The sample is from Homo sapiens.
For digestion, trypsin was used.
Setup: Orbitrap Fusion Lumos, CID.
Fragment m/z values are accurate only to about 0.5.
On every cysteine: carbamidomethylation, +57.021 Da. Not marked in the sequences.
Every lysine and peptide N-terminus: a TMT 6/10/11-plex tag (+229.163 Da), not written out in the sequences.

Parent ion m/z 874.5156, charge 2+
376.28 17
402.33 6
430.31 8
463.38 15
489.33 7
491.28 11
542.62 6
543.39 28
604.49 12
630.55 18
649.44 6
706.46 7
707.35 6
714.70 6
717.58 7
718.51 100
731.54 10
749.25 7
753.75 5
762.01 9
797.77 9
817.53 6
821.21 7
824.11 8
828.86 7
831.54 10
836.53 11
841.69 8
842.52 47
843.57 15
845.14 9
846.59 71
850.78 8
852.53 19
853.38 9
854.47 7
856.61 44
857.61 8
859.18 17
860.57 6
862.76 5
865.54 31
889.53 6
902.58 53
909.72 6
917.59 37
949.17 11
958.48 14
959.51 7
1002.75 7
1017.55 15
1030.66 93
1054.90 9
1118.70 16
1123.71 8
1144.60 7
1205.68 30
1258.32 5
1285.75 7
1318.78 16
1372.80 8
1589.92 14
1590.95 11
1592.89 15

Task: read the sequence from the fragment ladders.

Precursor neutral mass is 1747.017 Da (m/z 874.5156, charge state 2+).

For the y series, read from the C-terminus and start from water plus a proton (19.018):
y1 376.28: +357.26 = K(+229.16)
y2 463.38: +87.10 = S
y? 718.51: +255.13 = a gap (could be R + V, in either order)
y? 831.54: +113.03 = L/I
y? 902.58: +71.04 = A
y? 1017.55: +114.97 = D
y? 1118.70: +101.15 = T
y? 1205.68: +86.98 = S
y? 1318.78: +113.10 = L/I
Remainder from the last y ion to MH+: 429.24 = a gap (could be A + E, or L/I + S, or T + V, after taking off the terminal +229.16, in either order)

b-ion series, N-terminus onward, starting at 1.007 (a proton):
b2 430.31: +429.30 = a gap (could be A + E, or L/I + S, or T + V, after taking off the terminal +229.16, in either order)
b3 543.39: +113.08 = L/I
b4 630.55: +87.16 = S
b5 731.54: +100.99 = T
b6 846.59: +115.05 = D
b7 917.59: +71.00 = A
b8 1030.66: +113.07 = L/I
b? 1285.75: +255.09 = a gap (could be R + V, in either order)
b? 1372.80: +87.05 = S
From the last b ion to the whole peptide (MH+ - H2O): 357.21 = K(+229.16)

What the steps support is <429.30>LSTDAL<255.09>SK; they leave the rest open. Any L could be I.

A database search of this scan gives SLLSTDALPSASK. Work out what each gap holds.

429.30 Da is (+229.16)-SL, whose residues add up to 429.279.
255.09 Da is PSA, whose residues add up to 255.122.
The whole peptide comes to 1747.013 Da, against 1747.017 measured.

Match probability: 0.99
Fragment assignments: y1 at 376.28, a2 at 402.33, b2 at 430.31, y2 at 463.38, b3 at 543.39, y4-NH3 at 604.49, b4 at 630.55, y5 at 718.51, b5 at 731.54, y6 at 831.54, b6 at 846.59, p-H2O^2 at 865.54, a7 at 889.53, y7 at 902.58, b7 at 917.59, a8 at 1002.75, y8 at 1017.55, b8 at 1030.66, y9 at 1118.70, y10 at 1205.68, b11 at 1285.75, y11 at 1318.78, b12 at 1372.80